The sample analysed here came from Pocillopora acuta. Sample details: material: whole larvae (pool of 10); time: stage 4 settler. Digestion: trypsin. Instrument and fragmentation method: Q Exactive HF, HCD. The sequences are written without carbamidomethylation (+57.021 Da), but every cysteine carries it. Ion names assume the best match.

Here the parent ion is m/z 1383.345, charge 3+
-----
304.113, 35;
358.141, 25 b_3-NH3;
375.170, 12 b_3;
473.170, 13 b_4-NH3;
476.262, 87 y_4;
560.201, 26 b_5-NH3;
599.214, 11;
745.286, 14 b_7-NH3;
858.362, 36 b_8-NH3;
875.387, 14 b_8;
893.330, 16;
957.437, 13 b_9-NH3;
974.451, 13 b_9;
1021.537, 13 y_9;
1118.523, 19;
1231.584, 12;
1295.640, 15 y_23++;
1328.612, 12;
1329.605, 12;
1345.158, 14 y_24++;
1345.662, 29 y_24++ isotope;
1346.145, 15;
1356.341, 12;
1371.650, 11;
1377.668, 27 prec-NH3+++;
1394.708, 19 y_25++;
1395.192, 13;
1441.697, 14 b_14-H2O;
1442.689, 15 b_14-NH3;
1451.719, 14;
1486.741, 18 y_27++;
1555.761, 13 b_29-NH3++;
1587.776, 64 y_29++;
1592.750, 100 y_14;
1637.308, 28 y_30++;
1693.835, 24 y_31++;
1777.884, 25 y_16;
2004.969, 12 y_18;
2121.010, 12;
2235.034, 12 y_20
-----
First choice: QVM[Oxidation]DSGQLVSDALVVELIDDNLGKPECANGFLLDGFPR, very likely
Modifications: oxidation on M3; Formula: C180H287N47O61S2; Matched intensity: 78%; Bond coverage: 14 of 37